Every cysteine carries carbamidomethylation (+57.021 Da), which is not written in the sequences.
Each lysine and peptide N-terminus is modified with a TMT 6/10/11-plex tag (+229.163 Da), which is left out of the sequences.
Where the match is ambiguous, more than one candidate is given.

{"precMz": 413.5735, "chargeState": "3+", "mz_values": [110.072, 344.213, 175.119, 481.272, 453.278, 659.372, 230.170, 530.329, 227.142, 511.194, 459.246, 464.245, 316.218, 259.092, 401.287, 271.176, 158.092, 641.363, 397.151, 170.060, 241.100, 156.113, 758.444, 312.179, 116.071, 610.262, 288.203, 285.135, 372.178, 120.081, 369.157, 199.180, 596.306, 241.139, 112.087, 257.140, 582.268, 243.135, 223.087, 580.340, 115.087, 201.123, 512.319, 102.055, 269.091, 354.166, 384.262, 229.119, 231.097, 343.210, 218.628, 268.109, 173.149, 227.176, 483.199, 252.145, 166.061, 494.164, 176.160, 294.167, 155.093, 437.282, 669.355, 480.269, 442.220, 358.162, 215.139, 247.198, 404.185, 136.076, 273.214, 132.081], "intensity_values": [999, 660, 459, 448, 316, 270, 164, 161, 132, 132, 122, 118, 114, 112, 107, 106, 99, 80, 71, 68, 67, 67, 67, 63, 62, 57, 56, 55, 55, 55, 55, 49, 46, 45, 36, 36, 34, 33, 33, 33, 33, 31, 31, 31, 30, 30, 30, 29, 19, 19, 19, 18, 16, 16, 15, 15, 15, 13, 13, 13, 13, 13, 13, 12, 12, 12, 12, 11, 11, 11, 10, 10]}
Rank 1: NHVEELLR
Confidence: 99%
PTMs: only the fixed ones; Elemental formula: C51[13C]4H92N15[15N]O16; Monoisotopic mass: 1237.6982 Da; Intensity explained: 76%; Protein: Mitogen-activated protein kinase kinase kinase 6 (MAP3K6, O95382); Position in protein: 1034-1041; Order not fixed by the main ion series: none
Annotation:
* 175.119 = y1
* 288.203 = y2
* 401.287 = y3
* 530.329 = y4
* 659.372 = y5
* 758.444 = y6
* 344.213 = b1
* 481.272 = b2
* 241.139 = b2²⁺
* 580.340 = b3
* 158.092 = y1-NH3
* 271.176 = y2-NH3
* 384.262 = y3-NH3
* 512.319 = y4-H2O
* 641.363 = y5-H2O
* 464.245 = b2-NH3
* 316.218 = a1
* 453.278 = a2
* 199.180 = internal LL-CO
* 201.123 = internal VE-CO
* 215.139 = internal EL-CO
* 227.176 = internal LL
* 229.119 = internal VE
* 231.097 = internal EE-CO
* 243.135 = internal EL
* 259.092 = internal EE
* 354.166 = internal EEL-H2O
* 358.162 = internal VEE
* 372.178 = internal EEL
* 102.055 = Imm-E
* 110.072 = Imm-H
* 112.087 = Imm-R-NH3
* 230.170 = whole tag

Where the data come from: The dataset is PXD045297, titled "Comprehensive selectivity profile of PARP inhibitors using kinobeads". Origin (species): Homo sapiens. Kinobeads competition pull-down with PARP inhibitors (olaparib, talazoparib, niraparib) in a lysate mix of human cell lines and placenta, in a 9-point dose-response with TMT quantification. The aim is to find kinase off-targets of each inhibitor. Digestion was done with trypsin.